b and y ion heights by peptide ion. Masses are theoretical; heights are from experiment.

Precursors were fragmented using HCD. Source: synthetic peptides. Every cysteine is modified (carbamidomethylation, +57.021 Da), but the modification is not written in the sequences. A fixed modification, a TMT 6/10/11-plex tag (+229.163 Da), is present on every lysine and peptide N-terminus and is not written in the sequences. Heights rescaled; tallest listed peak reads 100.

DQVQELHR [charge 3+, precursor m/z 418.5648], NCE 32
(156.593,2) "y2^2"
(175.119,38) "y1"
(213.135,5) "y3^2"
(312.178,17) "y2"
(345.197,20) "b1"
(425.262,25) "y3"
(473.256,100) "b2"
(554.305,39) "y4"
(572.324,29) "b3"
(682.363,25) "y5"
(700.383,8) "b4"
(829.425,5) "b5"

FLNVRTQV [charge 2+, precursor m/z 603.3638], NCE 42
(118.086,3) "y1"
(246.145,5) "y2"
(347.193,5) "y3"
(377.239,59) "b1"
(430.271,23) "b5^2"
(480.795,6) "b6^2"
(490.323,50) "b2"
(503.294,11) "y4"
(544.824,8) "b7^2"
(602.362,10) "y5"
(604.366,100) "b3"
(703.434,33) "b4"
(716.405,12) "y6"
(829.489,24) "y7"

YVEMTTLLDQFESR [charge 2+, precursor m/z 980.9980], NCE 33
(175.119,20) "y1"
(262.151,53) "y2"
(393.234,80) "b1"
(492.302,47) "b2"
(621.345,47) "b3"
(666.321,100) "y5"
(752.385,20) "b4"
(781.348,13) "y6"
(853.433,13) "b5"
(894.432,7) "y7"
(954.480,20) "b6"
(1007.516,7) "y8"
(1067.564,13) "b7"
(1108.563,7) "y9"
(1180.649,7) "b8"
(1209.611,13) "y10"
(1295.675,27) "b9"
(1340.651,13) "y11"
(1469.694,13) "y12"
(1568.762,7) "y13"

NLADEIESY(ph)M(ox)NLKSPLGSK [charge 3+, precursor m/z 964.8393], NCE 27
(344.213,30) "b1"
(376.276,51) "y1"
(457.297,35) "b2"
(520.329,39) "y3"
(528.334,40) "b3"
(587.882,48) "y7^2"
(643.361,97) "b4"
(644.424,48) "y8^2"
(730.466,80) "y5"
(772.404,32) "b5"
(817.498,87) "y6"
(885.488,30) "b6"
(896.478,24) "y11^2"
(939.994,63) "y12^2"
(1014.531,50) "b7"
(1038.510,100) "b13^2"
(1061.057,29) "y14^2"
(1082.026,51) "b14^2"
(1125.578,94) "y15^2"
(1183.092,28) "y16^2"
(1187.094,27) "b16^2"
(1215.605,19) "b17^2"
(1218.610,37) "y17^2"

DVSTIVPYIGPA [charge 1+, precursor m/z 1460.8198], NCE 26
(357.213,1) "y4"
(444.266,2) "b2"
(531.298,2) "b3"
(617.329,9) "y6"
(632.345,5) "b4"
(716.398,4) "y7"
(745.429,25) "b5"
(844.498,100) "b6"
(941.551,2) "b7"
(1104.614,15) "b8"
(1217.698,34) "b9"
(1274.719,12) "b10"

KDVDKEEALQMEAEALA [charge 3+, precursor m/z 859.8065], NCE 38
(203.139,26) "y2"
(294.218,4) "b1^2"
(351.731,30) "b2^2"
(401.265,4) "b3^2"
(458.779,26) "b4^2"
(587.428,9) "b1"
(637.408,9) "b5^2"
(701.929,15) "b6^2"
(766.450,47) "b7^2"
(801.969,62) "b8^2"
(858.511,70) "b9^2"
(916.550,26) "b4"
(922.540,100) "b10^2"
(988.060,23) "b11^2"
(1052.582,40) "b12^2"
(1088.100,19) "b13^2"
(1152.622,15) "b14^2"
(1188.140,4) "b15^2"

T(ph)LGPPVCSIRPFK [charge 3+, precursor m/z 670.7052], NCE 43
(310.702,3) "y3^2"
(376.276,87) "y1"
(388.753,6) "y4^2"
(411.184,19) "b1"
(445.295,11) "y5^2"
(488.811,10) "y6^2"
(523.344,17) "y2"
(568.826,7) "y7^2"
(581.290,28) "b3"
(618.360,6) "y8^2"
(620.397,100) "y3"
(666.887,35) "y9^2"
(678.343,5) "b4"
(715.413,54) "y10^2"
(743.924,48) "y11^2"
(776.498,12) "y4"
(800.466,20) "y12^2"
(976.614,6) "y6"
(1136.645,11) "y7"
(1235.713,6) "y8"
(1332.766,24) "y9"
(1429.819,5) "y10"
(1486.840,8) "y11"

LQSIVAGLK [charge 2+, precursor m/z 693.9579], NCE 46
(343.254,83) "b1"
(376.276,49) "y1"
(471.313,74) "b2"
(489.360,14) "y2"
(546.381,35) "y3"
(558.345,100) "b3"
(617.418,35) "y4"
(671.429,47) "b4"
(716.487,18) "y5"
(770.497,27) "b5"
(829.571,4) "y6"
(841.534,12) "b6"
(898.556,9) "b7"
(916.603,5) "y7"
(1044.661,2) "y8"

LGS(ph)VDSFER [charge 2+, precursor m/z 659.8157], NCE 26
(175.119,48) "y1"
(304.162,7) "y2"
(343.254,16) "b1"
(400.276,6) "b2"
(451.230,11) "y3"
(538.262,100) "y4"
(567.274,3) "b3"
(653.289,12) "y5"
(752.357,32) "y6"
(781.369,41) "b5"
(868.401,3) "b6"
(919.356,3) "y7"
(1144.512,11) "b8"